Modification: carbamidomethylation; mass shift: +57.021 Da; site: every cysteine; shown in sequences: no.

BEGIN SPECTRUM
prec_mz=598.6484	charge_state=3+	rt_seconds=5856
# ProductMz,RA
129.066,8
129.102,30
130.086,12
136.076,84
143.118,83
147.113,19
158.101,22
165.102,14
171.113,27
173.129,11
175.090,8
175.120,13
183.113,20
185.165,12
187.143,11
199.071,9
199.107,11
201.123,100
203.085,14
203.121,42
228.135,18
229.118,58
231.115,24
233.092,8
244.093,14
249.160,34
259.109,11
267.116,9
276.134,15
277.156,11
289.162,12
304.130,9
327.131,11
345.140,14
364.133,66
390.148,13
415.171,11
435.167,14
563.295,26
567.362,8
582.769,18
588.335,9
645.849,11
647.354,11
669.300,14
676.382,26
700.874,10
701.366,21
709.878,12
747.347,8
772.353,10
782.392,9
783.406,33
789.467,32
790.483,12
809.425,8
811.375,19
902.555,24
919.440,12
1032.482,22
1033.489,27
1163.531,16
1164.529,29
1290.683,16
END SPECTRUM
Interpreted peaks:
147.11  y1 +K
563.30  y4 +CQK
676.38  y5 +L
789.47  y6 +L
902.56  y7 +L
588.34  y9^2 +CL
1290.68  y10 +D
645.85  y10^2
709.88  y11^2 +Q
783.41  y12^2 +F
229.12  b2 +VE
129.10  y1-18
130.09  y1-17
700.87  y11-18^2
701.37  y11-17^2
201.12  a2
Assignment: VEFQDCLLLLCQKK 0.99
Molecular formula: C79H132N20O23S2
Explained intensity: 33%
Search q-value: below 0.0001
Organism: Nematostella vectensis
Precursor neutral mass: 1792.923 Da

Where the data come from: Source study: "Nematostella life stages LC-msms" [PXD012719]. This one is from Nematostella vectensis. Proteolytic enzyme: trypsin. These are HCD spectra acquired on Q Exactive.